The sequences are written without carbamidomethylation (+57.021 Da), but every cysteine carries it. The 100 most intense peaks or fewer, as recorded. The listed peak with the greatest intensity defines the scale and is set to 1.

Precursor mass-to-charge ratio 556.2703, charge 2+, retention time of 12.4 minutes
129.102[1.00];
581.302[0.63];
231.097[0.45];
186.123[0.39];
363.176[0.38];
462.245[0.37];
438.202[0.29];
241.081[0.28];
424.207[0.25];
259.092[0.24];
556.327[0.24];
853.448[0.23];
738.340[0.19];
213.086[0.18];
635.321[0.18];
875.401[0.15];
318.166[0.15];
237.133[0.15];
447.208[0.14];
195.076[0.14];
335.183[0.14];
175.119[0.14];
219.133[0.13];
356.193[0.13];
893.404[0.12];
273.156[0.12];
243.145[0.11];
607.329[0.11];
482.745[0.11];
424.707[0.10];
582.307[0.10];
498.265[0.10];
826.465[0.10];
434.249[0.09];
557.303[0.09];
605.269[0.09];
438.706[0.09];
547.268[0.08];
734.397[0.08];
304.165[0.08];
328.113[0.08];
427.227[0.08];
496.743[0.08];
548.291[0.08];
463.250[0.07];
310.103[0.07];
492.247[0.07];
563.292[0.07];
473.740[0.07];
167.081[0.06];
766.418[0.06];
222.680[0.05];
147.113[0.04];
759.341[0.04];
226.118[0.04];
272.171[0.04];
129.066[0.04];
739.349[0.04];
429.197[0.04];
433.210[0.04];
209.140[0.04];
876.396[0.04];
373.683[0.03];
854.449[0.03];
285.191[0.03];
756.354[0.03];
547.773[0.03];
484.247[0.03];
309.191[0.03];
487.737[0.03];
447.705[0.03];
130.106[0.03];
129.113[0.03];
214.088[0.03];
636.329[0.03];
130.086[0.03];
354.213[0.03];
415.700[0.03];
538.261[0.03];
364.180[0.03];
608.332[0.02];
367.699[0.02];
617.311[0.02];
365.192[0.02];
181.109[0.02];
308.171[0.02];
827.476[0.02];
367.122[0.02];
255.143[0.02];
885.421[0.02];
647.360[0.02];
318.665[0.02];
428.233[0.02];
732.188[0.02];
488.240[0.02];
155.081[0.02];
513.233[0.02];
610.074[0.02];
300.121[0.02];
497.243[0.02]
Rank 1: EESGKPGAHVT
ID confidence: confident, 99%
Mods: none
Share of listed intensity explained: 50%
Backbone bonds with an ion: 8 of 10
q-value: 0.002
Taxon: Mus musculus
Cleavage: one end was not made by the enzyme
Fragment ions: 219.133: y2; 226.118: internal PGA; 231.097: a2; 241.081: b2-H2O; 255.143: internal SGK-H2O; 259.092: b2; 273.156: internal SGK; 308.171: internal AHV; 328.113: b3-H2O; 354.213: internal KPGA; 356.193: y3; 363.176: internal PGAH; 364.180: internal PGAH M+1; 365.192: internal GAHV; 427.227: y4; 428.233: y4 M+1; 438.202: b9-H2O 2+; 438.706: b9-H2O 2+ M+1; 447.208: b9 2+; 462.245: internal PGAHV; 463.250: internal PGAHV M+1; 482.745: y10-H2O 2+; 484.247: y5; 487.737: b10-H2O 2+; 488.240: b10-H2O 2+ M+1; 496.743: b10 2+; 497.243: b10 2+ M+1; 513.233: b5-H2O; 547.268: parent-H2O 2+; 547.773: parent-H2O 2+ M+1; 563.292: y6-H2O; 581.302: y6; 582.307: y6 M+1; 738.340: b8-H2O; 739.349: b8-H2O M+1; 756.354: b8; 766.418: y8; 853.448: y9; 854.449: y9 M+1; 875.401: b9-H2O; 893.404: b9

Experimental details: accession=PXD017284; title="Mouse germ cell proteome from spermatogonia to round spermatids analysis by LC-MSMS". Sampled organism(s): Mus musculus. Protease for the digest: trypsin. Spectra were recorded on Q Exactive HF using HCD fragmentation.